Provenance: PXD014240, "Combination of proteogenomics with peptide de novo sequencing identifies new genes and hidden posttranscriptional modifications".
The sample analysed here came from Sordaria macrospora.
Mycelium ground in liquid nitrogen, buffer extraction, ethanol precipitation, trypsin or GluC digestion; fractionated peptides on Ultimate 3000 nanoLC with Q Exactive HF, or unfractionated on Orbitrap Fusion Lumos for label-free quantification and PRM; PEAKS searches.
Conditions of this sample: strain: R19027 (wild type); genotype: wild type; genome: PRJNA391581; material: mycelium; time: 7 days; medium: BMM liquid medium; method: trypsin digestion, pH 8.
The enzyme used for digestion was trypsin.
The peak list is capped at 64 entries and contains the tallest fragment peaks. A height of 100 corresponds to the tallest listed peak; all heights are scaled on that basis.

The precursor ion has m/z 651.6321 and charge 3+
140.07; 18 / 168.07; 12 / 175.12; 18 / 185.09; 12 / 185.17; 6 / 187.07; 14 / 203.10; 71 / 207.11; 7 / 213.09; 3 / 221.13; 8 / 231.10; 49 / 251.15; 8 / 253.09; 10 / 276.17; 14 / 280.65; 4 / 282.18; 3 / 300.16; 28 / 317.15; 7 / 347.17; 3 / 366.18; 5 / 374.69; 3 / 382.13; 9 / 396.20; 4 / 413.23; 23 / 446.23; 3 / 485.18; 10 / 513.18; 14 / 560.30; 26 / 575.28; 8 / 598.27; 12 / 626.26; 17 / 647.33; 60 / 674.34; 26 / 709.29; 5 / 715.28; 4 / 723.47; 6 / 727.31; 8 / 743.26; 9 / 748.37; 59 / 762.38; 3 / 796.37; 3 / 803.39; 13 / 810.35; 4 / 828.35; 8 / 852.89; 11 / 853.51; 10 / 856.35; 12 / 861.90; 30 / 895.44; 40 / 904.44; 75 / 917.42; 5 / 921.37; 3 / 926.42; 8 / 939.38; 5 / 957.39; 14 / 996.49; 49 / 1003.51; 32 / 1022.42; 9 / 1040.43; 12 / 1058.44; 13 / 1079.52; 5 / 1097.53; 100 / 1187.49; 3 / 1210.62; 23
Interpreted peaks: 175.12: y1; 276.17: y2; 413.23: y3; 207.11: y3++; 560.30: y4; 280.65: y4++; 647.33: y5; 748.37: y6; 374.69: y6++; 895.44: y7; 996.49: y8; 1097.53: y9; 1210.62: y10; 674.34: y11++; 796.37: y13++; 861.90: y14++; 926.42: y15++; 231.10: b2; 743.26: b6; 856.35: b7; 957.39: b8; 1058.44: b9; 396.20: y3-NH3; 366.18: y6-NH3++; 1079.52: y9-H2O; 852.89: y14-H2O++; 917.42: y15-H2O++; 213.09: b2-H2O; 939.38: b8-H2O; 1040.43: b9-H2O; 1187.49: b10-H2O; 203.10: a2; 715.28: a6; 828.35: a7; 251.15: internal HL; 253.09: internal DH; 382.13: internal EDH; 513.18: internal MEDH
Ranking:
- TEMEDHLTTFTSFHTR: high
Modifications: none; Molecular formula: C84H125N23O29S; Theoretical neutral mass: 1951.8734 Da; Precursor error: +0.5 ppm; Bonds covered: 14 of 15; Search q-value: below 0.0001; From protein: Peptide hydrolase (SMACR_01126, A0A8S8ZU21); Protein's organism: Sordaria macrospora; Precursor neutral mass: 1951.874 Da; Order taken from the database: E4-D5